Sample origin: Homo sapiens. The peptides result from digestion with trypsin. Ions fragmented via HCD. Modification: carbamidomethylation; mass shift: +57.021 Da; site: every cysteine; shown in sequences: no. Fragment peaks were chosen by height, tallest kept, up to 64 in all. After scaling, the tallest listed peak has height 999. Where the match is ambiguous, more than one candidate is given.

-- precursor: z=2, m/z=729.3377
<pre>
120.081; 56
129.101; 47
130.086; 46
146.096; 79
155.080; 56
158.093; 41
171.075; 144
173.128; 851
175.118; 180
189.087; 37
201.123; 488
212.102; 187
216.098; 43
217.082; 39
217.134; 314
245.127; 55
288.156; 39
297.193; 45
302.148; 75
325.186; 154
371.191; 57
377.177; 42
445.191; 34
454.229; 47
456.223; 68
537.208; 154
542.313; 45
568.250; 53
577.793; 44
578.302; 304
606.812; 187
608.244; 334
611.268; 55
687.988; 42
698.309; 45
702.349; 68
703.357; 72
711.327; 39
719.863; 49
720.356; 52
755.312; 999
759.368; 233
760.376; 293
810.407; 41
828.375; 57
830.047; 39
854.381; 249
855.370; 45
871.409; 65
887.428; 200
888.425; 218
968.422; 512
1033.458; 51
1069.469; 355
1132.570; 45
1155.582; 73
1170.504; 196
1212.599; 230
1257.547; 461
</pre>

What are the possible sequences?
* SLSTTNVFACSDR | 0.99

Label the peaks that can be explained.
175.118	y1
377.177	y3
537.208	y4
608.244	y5
755.312	y6
854.381	y7
968.422	y8
1069.469	y9
1257.547	y11
201.123	b2
288.156	b3
703.357	b7
158.093	y1-NH3
371.191	b4-H2O
173.128	a2
171.075	internal ST-H2O
189.087	internal ST
216.098	internal TN
120.081	imm F

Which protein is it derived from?
DNA damage-binding protein 1 (DDB1, Q16531), residues 643 to 655.